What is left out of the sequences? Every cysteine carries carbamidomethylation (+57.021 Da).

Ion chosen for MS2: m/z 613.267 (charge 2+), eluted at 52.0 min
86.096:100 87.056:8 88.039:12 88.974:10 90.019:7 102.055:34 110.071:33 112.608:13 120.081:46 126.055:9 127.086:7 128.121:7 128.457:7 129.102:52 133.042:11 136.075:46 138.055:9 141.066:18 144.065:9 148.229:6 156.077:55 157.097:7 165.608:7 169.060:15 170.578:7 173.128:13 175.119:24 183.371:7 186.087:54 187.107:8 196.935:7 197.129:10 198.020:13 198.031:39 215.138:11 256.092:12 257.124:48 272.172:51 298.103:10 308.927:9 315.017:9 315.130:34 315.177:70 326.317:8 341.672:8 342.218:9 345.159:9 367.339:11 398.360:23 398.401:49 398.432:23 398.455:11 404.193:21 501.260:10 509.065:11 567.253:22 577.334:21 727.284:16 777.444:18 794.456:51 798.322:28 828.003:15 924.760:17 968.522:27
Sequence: NAELACYFTH
Match confidence: 99%
Modifications: only the fixed ones | Calculated mass: 1224.5234 Da | Share of listed intensity explained: 43% | Bond coverage: 8 of 9 | Protein match: Coatomer subunit alpha (A0A5K4F234) | Location: 1165-1174 | Precursor neutral mass: 1224.519 Da | Termini: one end was not made by the enzyme
Labelled peaks: 86.10 = imm L/I | 87.06 = a1 | 102.06 = imm E | 110.07 = imm H | 120.08 = imm F | 133.04 = imm C(cam) | 136.08 = imm Y | 156.08 = y1 | 169.06 = b2-NH3 | 186.09 = b2 | 257.12 = y2 | 298.10 = b3-NH3 | 315.13 = b3 | 345.16 = int. LAC | 404.19 = y3 | 567.25 = y4 | 727.28 = y5 | 798.32 = y6

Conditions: Organism: Schistosoma mansoni. The sample: material: esophageal fragment of adult worm; time: adult, 45 days after mouse infection. The proteins had been digested by trypsin. Instrument used: Q Exactive HF.